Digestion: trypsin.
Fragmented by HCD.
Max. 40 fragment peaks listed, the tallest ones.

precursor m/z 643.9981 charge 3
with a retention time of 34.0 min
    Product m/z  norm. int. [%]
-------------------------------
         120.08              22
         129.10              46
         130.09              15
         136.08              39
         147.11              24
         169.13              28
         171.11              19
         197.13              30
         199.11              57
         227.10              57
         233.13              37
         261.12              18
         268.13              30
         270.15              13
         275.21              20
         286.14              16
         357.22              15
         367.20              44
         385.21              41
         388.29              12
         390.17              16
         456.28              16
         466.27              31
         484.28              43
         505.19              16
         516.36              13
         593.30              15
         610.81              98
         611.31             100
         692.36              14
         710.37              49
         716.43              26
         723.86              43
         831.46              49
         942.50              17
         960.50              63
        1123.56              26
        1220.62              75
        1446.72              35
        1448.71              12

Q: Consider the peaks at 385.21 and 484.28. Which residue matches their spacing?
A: The peaks are 99.07 apart, matching valine (V) with residue mass 99.07.

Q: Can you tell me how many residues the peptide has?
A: 17 residues long.

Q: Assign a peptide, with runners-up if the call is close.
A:
- VPTSVPEPYEDAEQLKK	highly likely

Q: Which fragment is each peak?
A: {"y(1)": 147.11, "y(2)": 275.21, "y(3)": 388.29, "y(4)": 516.36, "y(6)": 716.43, "y(7)": 831.46, "y(8)": 960.50, "y(9)": 1123.56, "y(10)": 1220.62, "y(10)++": 610.81, "y(12)": 1446.72, "y(12)++": 723.86, "b(2)": 197.13, "b(4)": 385.21, "b(5)": 484.28, "b(7)": 710.37, "y(1)-H2O": 129.10, "y(1)-NH3": 130.09, "y(8)-H2O": 942.50, "b(4)-H2O": 367.20, "b(5)-H2O": 466.27, "b(7)-H2O": 692.36, "a(2)": 169.13, "a(4)": 357.22, "a(5)": 456.28, "internal-PT-CO": 171.11, "internal-PT": 199.11, "internal-PE": 227.10, "internal-PY-CO": 233.13, "internal-PY": 261.12, "internal-PTS-H2O": 268.13, "internal-PTS": 286.14, "internal-PYED": 505.19, "Imm-Y": 136.08, "y(10)++ M+1": 611.31}

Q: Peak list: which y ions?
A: y1, y2, y3, y4, y6, y7, y8, y9, y10 and y12.

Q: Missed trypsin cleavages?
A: The missed-cleavage count is 1, with no cut after K16.

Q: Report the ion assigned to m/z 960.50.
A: Ion: y(8). m/z: 960.50. Corresponds to the last 8 residues (EDAEQLKK), charge 1+.